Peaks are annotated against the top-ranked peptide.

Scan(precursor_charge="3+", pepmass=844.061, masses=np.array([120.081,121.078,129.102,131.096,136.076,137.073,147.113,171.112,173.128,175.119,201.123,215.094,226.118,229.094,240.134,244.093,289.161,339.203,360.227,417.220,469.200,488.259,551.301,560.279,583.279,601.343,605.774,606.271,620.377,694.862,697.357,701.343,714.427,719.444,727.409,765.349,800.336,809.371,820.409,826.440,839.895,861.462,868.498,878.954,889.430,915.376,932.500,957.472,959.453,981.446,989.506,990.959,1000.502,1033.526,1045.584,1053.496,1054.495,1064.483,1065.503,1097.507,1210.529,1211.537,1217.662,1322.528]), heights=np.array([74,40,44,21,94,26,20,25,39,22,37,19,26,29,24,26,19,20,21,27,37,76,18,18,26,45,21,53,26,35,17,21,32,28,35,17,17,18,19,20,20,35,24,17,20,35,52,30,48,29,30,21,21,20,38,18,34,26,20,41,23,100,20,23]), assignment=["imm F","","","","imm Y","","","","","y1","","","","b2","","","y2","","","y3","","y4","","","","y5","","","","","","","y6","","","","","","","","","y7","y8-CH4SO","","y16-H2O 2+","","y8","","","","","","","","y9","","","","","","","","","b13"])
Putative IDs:
1. NNFGTSNGDTANEYLAM[Oxidation]LLAQNR | 0.99
Modifications: oxidation on M17 | Chemical formula: C105H164N32O39S | Theoretical neutral mass: 2529.1554 Da | Explained intensity: 31% | Measured neutral mass: 2529.161 Da

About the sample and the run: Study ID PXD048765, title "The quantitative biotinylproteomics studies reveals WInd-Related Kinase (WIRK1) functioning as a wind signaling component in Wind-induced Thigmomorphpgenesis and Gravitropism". Sampled organism(s): Arabidopsis thaliana. The sample: material: aerial parts; treatment: wind 4 m/s for 5 min; genotype: MKK1-TurboID transgenic. The mass spectrometer used for acquisition was Orbitrap Fusion Lumos.